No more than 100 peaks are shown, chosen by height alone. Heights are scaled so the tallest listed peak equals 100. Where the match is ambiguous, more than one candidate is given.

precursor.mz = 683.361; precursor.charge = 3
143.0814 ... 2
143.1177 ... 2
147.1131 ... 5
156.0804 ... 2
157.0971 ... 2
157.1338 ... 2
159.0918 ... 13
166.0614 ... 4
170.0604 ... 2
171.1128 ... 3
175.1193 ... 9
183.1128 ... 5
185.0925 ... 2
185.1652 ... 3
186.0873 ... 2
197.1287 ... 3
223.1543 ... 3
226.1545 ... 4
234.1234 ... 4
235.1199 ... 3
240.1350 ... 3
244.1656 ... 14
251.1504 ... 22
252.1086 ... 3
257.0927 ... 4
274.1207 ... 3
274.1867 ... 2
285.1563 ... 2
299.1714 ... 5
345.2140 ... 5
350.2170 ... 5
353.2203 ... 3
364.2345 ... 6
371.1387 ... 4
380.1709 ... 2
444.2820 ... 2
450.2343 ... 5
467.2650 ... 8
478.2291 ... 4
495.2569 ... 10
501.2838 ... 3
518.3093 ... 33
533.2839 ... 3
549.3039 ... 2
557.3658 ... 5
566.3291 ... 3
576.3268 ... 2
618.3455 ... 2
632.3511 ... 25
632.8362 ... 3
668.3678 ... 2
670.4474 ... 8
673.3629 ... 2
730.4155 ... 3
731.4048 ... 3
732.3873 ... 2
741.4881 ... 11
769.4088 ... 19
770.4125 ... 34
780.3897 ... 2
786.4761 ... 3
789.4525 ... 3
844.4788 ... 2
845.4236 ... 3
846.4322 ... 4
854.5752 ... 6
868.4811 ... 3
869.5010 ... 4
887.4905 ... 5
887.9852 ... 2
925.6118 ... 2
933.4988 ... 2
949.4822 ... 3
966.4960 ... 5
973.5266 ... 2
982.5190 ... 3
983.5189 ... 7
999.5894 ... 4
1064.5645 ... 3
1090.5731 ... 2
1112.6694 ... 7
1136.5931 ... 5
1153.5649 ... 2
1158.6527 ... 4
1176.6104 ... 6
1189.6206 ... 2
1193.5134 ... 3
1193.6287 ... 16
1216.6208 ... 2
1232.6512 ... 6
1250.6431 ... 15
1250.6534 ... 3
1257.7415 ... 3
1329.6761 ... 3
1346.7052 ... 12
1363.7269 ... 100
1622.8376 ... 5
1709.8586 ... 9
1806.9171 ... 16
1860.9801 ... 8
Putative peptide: WSSGEDKSGSTAIALLVTPK selected as M+1
Confidence in the match: fairly confident, 90%
Calculated monoisotopic mass: 2046.0633 Da; Explained intensity: 15%; Bonds covered: 12 of 19; Observed mass: 2047.061 Da (M+1 peak); Residues the ladder does not order: S3-K7, S8-T11
Peak identities: [(244.17, "y(2)"), (159.09, "imm W"), (741.49, "y(7)"), (670.45, "y(6)"), (1860.98, "y(19)"), (854.58, "y(8)"), (345.21, "y(3)"), (557.37, "y(5)"), (887.49, "y(18)^2"), (147.11, "y(1)"), (226.15, "y(2)-H2O"), (274.12, "b(2)"), (1193.51, "b(12)"), (1257.74, "y(13)"), (444.28, "y(4)"), (887.99, "y(18)^2 13C"), (925.61, "y(9)")]

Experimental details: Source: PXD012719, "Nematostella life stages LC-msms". Organism of origin: Nematostella vectensis. Proteins were proteolysed with trypsin. The spectra were recorded on Q Exactive. Note that fragments of known charge are reported as if singly charged.